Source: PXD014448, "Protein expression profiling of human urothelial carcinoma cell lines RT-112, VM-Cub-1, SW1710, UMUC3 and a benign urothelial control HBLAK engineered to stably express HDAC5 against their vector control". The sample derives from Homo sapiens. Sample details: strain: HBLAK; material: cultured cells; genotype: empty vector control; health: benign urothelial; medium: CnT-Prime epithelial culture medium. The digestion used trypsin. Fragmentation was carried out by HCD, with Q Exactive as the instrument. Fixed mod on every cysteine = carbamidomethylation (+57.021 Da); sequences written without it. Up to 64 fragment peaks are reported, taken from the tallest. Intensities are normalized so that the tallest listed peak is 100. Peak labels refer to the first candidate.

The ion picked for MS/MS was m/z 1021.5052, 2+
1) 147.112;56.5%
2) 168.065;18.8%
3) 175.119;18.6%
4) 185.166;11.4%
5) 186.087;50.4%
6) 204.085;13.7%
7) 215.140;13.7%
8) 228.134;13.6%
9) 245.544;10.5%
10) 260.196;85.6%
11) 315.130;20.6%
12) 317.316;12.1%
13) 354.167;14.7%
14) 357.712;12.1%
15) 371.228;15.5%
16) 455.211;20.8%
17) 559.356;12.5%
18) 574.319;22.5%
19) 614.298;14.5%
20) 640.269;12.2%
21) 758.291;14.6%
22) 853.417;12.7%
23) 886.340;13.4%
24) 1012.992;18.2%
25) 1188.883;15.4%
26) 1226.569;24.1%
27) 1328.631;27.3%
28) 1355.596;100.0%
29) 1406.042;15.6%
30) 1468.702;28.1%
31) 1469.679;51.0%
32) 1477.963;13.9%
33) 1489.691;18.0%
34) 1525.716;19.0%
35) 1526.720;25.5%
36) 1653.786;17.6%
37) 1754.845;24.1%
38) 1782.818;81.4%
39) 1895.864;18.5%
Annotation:
m/z 147.11: y1+ +K
m/z 260.20: y2+ +L
m/z 574.32: y5+ +GQE
m/z 354.17: b3+ +(pyro)-QEL
m/z 455.21: b4+ +T
m/z 1226.57: b11+
m/z 1355.60: b12+ +E
m/z 1468.70: b13+ +L
m/z 1525.72: b14+ +G
m/z 1653.79: b15+ +Q
m/z 1782.82: b16+ +E
m/z 1895.86: b17+ +L
m/z 371.23: y3-H2O+
m/z 1012.99: precursor-NH3++
m/z 186.09: int GQ
m/z 215.14: int LT
m/z 315.13: int GQE
m/z 1526.72: b14+ 13C
Candidate: (pyro)-QELTSQAERAEELGQELK
Posterior probability: 0.99
Modified residues: cyclisation to pyroglutamate on the N-terminus; Backbone bonds with an ion: 9 of 17; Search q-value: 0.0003; Organism: Homo sapiens; Measured neutral mass: 2040.996 Da